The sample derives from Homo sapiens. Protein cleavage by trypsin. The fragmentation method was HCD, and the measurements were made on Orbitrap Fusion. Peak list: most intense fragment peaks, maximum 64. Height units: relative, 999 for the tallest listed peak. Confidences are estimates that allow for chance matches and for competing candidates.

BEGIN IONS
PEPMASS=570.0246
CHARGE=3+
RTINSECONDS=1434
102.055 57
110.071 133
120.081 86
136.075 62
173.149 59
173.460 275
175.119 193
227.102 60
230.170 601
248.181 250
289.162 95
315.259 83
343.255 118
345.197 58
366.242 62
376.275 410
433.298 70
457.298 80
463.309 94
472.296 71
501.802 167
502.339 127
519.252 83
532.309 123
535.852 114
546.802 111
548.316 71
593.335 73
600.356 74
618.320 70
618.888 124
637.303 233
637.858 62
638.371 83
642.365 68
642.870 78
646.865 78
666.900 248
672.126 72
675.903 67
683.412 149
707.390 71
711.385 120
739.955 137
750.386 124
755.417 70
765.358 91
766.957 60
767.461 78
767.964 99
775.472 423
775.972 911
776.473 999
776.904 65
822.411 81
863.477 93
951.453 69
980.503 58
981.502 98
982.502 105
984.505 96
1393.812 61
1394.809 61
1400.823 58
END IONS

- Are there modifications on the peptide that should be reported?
  Yes. Modification(s): a TMT 6/10/11-plex tag on the N-terminus, a TMT 6/10/11-plex tag on K5 and a TMT 6/10/11-plex tag on K8.

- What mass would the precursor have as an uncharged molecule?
  By the relation M = (m/z − 1.00728) × 3, M is 1707.052 Da.

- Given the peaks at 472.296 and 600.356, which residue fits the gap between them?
  Delta = 128.060; match: glutamine (Q) (residue mass 128.059).

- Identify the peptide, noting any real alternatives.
  (tmt)-IEQIK(tmt)FDK(tmt)
ID confidence: 0.99

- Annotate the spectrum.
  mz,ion
102.055,immonium E
120.081,immonium F
230.170,cleaved tag
315.259,a1
343.255,b1
376.275,y1
472.296,b2
535.852,b5 2+
600.356,b3
618.888,y6 2+
638.371,y3
666.900,b7 2+
683.412,y7 2+

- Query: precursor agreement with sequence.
  We calculate m/z 570.0253, so the error is -1.2 ppm.

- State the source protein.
  Centrosome-associated protein ALMS1 (ALMS1, Q8TCU4), residues 3711 to 3718.